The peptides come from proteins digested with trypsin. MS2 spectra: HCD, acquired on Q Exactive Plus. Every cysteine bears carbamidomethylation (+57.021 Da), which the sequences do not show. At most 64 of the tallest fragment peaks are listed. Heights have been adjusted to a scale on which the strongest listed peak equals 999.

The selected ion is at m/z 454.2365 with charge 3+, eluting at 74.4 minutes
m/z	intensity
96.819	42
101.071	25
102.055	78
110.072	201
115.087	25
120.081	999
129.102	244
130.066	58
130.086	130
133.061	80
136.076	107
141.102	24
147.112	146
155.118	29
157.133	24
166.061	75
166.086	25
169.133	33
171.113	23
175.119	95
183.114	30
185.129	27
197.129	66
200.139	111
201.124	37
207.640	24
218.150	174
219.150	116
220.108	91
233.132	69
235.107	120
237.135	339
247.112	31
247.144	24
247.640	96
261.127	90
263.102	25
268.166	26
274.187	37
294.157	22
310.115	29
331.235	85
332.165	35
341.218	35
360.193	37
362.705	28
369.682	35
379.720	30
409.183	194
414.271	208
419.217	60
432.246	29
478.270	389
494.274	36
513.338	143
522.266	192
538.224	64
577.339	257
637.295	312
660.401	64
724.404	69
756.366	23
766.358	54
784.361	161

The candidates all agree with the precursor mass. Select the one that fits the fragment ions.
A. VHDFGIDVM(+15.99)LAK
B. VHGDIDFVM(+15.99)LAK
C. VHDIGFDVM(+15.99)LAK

Select B (VHGDIDFVM(+15.99)LAK).

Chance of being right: 0.99
Peak annotations: imm H = 110.072; imm F = 120.081; y1-H2O = 129.102; y1-NH3 = 130.086; y1 = 147.112; int LA-CO = 157.133; int LA = 185.129; y2-H2O = 200.139; y2-NH3 = 201.124; y2 = 218.150; int FV-CO = 219.150; int M(+15.99)L-CO = 233.132; int DF-CO = 235.107; b2 = 237.135; int VM(+15.99) = 247.112; int FV = 247.144; int M(+15.99)L = 261.127; int DF = 263.102; b3 = 294.157; int HGD = 310.115; y3 = 331.235; int M(+15.99)LA = 332.165; int VM(+15.99)L = 360.193; y6 2+ = 362.705; b4 = 409.183; y4-CH4SO = 414.271; y4 = 478.270; a5 = 494.274; y5-CH4SO = 513.338; b5 = 522.266; y5 = 577.339; b6 = 637.295; y6 = 724.404; a7 = 756.366; b7-H2O = 766.358; b7 = 784.361